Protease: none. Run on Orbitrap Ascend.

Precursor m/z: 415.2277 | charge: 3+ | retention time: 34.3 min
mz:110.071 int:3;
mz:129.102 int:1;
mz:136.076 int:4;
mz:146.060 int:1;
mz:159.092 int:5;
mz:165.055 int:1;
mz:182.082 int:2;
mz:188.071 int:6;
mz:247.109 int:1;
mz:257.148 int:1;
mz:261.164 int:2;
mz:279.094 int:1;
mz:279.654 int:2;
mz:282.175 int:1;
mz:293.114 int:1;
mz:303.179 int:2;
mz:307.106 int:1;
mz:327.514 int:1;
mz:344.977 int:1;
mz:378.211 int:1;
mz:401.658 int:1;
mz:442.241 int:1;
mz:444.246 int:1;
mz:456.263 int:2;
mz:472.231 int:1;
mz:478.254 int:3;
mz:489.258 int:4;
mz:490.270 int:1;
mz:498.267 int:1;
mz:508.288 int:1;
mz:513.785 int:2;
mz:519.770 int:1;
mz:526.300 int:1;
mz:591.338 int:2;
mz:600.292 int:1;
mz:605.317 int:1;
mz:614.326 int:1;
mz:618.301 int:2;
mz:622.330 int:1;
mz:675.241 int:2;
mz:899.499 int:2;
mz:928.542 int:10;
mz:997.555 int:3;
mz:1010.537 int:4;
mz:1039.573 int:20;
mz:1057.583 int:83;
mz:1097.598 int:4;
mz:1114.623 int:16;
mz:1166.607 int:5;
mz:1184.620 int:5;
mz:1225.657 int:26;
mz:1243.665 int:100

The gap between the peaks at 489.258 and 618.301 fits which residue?
Gap: 129.043 | Match: glutamate (E) | Residue mass: 129.043

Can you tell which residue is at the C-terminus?
Tryptophan, i.e. W.

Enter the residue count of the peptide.
Residues: 9.

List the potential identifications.
  EARRLEQRW | 99%

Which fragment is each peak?
159.092 → immonium W
257.148 → b4^2
378.211 → b6^2
442.241 → b7^2
444.246 → y6^2
472.231 → y3-17
489.258 → y3
513.785 → y7-17^2
600.292 → y4-18
618.301 → y4
1039.573 → b8
1097.598 → y8-17
1114.623 → y8
1243.665 → prec

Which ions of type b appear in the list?
b4, b6, b7 and b8.

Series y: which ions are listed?
y3, y4, y6 and y8.

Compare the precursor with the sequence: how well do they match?
The computed m/z is 415.2267; the error is therefore +2.5 ppm.

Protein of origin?
Golgi resident protein GCP60 (ACBD3, Q9H3P7), residues 71 to 79.